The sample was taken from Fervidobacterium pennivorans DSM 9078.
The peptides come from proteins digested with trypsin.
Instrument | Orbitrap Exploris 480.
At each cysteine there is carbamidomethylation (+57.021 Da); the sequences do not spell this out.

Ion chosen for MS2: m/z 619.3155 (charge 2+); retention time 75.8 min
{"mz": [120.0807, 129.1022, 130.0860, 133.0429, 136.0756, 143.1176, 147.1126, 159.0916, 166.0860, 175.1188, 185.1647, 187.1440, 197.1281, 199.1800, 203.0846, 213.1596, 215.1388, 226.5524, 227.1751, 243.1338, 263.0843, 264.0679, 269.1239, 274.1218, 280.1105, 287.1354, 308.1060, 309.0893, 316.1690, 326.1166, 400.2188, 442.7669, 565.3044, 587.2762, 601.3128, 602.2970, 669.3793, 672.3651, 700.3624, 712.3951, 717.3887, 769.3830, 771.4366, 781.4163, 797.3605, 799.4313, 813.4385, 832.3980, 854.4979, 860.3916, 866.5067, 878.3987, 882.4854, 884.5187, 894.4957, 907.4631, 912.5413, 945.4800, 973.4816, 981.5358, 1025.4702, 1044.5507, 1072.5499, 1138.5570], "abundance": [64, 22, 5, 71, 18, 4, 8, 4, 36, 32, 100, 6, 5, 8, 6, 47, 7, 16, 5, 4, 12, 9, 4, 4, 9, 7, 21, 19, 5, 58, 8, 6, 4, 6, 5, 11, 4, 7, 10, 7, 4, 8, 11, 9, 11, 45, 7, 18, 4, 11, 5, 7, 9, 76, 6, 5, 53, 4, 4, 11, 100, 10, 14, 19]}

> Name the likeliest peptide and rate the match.
VLLDRDSICF
Match probability: 99%
Other possibilities: nothing close

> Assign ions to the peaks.
120.08 [immonium F], 133.04 [immonium C(cam)], 166.09 [y_1], 185.16 [a_2], 199.18 [internal LL-CO], 213.16 [b_2], 227.18 [internal LL], 274.12 [internal IC], 308.11 [y_2-H2O], 326.12 [y_2], 400.22 [b_7^2], 712.40 [b_6], 771.44 [a_7], 781.42 [b_7-H2O], 797.36 [y_6], 799.43 [b_7], 894.50 [b_8-H2O], 1025.47 [y_8], 1044.55 [a_9], 1072.55 [b_9], 1138.56 [y_9]